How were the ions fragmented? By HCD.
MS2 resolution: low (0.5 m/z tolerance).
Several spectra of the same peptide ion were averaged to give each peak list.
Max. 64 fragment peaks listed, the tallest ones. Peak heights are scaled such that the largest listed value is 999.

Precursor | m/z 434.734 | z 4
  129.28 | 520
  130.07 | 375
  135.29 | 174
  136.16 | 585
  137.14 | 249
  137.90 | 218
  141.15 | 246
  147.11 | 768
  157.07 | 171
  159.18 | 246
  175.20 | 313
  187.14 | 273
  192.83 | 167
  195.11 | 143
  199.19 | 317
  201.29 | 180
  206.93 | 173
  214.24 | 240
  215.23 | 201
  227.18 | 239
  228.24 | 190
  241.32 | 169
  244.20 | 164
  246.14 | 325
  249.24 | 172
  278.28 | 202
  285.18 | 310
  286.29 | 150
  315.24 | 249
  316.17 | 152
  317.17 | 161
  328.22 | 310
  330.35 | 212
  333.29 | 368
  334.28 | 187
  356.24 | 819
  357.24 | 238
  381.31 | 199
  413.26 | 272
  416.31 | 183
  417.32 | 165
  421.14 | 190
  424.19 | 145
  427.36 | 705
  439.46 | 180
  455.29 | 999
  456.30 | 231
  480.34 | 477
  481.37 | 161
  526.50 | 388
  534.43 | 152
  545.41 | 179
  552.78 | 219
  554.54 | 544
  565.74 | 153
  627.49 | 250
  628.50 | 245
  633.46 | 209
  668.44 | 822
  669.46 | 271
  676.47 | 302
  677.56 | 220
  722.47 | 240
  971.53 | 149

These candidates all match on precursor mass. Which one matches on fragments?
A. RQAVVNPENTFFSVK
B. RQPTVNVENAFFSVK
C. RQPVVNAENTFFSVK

Option A: RQAVVNPENTFFSVK.

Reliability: 99%
Annotation:
m/z 129.28: a1 or y1-H2O
m/z 147.11: y1
m/z 246.14: y2
m/z 285.18: b2
m/z 315.24: y3-H2O
m/z 328.22: a3
m/z 333.29: y3
m/z 356.24: b3
m/z 357.24: b3 isotope
m/z 455.29: b4
m/z 456.30: b4 isotope
m/z 480.34: y4
m/z 481.37: y4 isotope
m/z 627.49: y5
m/z 668.44: b6
m/z 669.46: b6 isotope
m/z 971.53: y8